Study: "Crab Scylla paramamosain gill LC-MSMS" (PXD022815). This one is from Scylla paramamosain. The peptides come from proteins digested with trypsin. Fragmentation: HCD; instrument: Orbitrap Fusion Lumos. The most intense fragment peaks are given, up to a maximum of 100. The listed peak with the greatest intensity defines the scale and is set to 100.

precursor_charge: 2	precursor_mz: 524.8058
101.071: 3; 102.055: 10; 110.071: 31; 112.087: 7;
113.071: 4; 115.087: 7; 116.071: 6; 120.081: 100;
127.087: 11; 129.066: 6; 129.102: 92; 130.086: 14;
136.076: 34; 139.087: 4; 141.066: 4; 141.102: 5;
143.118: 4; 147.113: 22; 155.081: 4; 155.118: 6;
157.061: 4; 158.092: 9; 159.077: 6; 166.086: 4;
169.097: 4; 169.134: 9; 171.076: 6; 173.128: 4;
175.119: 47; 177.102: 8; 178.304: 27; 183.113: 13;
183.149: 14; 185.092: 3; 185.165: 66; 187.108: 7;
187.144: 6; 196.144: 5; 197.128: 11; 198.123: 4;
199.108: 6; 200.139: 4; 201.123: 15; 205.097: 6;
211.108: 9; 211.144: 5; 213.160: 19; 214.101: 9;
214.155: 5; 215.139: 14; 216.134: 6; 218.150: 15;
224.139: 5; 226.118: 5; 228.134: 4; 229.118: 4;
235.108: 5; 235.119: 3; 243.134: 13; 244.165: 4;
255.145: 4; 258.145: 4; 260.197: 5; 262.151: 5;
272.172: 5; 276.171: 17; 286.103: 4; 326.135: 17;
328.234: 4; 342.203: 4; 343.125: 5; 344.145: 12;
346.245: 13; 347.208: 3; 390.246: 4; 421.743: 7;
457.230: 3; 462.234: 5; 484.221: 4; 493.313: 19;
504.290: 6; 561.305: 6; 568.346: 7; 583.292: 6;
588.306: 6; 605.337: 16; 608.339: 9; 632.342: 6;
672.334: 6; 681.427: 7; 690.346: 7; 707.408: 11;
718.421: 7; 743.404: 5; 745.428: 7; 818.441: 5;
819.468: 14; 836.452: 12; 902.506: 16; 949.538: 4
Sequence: VLEVDFKAK (confidence 99%)
Formula: C49H81N11O14 | Calculated mass: 1047.5964 Da | Error: +0.6 ppm | Share of listed intensity explained: 45% | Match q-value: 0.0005 | Neutral mass: 1047.597 Da | Residues whose order the peaks leave open: none
Ion assignments: 147.113 is y1 | 218.150 is y2 | 346.245 is y3 | 493.313 is y4 | 608.339 is y5 | 707.408 is y6 | 836.452 is y7 | 949.538 is y8 | 213.160 is b2 | 342.203 is b3 | 902.506 is b8 | 129.102 is y1-H2O | 130.086 is y1-NH3 | 200.139 is y2-H2O | 201.123 is y2-NH3 | 328.234 is y3-H2O | 818.441 is y7-H2O | 185.165 is a2 | 326.135 is EVD-H2O internal | 344.145 is EVD internal | 347.208 is FKA internal | 457.230 is LEVD internal | 462.234 is DFKA internal | 102.055 is imm. E | 120.081 is imm. F
Further peaks fit a co-eluting peptide: FGTSDVM(+15.99)TLTNSKR (3+, m/z 524.93): 175.119 is y1 | 205.097 is b2 | 390.246 is y3 | 504.290 is y4 | 605.337 is y5 | 718.421 is y6 | 819.468 is y7